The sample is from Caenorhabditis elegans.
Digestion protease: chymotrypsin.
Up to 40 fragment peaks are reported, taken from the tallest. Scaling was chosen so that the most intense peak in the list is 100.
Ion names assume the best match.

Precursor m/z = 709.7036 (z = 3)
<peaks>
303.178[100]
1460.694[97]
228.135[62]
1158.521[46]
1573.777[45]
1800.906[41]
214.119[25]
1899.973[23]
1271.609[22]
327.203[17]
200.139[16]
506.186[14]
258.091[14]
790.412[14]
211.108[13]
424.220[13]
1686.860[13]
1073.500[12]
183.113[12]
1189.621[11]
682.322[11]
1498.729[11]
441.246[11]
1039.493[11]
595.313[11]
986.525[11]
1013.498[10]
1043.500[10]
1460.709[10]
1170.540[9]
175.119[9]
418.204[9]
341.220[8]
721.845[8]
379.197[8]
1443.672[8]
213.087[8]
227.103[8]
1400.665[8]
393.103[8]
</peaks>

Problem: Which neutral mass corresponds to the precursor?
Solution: Neutral mass: 2126.089 Da; formula: (m/z − 1.00728) × 3.

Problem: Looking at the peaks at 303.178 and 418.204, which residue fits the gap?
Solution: The spacing comes out at 115.026. That corresponds to aspartate (D), residue mass 115.027.

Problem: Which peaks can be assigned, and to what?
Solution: 175.119: y(1) +R; 303.178: y(2) +Q; 418.204: y(3) +D; 682.322: y(12)++; 1460.694: y(13) +P; 1573.777: y(14) +L; 1686.860: y(15) +I; 1800.906: y(16) +N; 1899.973: y(17) +V; 228.135: b(2) +LN; 327.203: b(3) +V; 441.246: b(4) +N; 1073.500: y(10)-NH3; 1443.672: y(13)-NH3; 721.845: y(13)-H2O++; 211.108: b(2)-NH3; 424.220: b(4)-NH3; 200.139: a(2); 214.119: int NV; 258.091: int PC(+57.02); 341.220: int NIL

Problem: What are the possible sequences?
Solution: {"LNVNILPC(+57.02)IGGTSVRDDQR": "almost certain, 99%"}

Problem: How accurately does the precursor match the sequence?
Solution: -0.6 ppm, based on a calculated m/z of 709.7040.

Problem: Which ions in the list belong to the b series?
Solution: b2, b3 and b4.

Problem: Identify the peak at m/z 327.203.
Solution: The ion observed at m/z 327.203 is b(3). It represents the first 3 residues (LNV), charge 1+.

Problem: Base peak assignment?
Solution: The peak at m/z 303.178 is y(2): the last 2 residues (QR), charge 1+.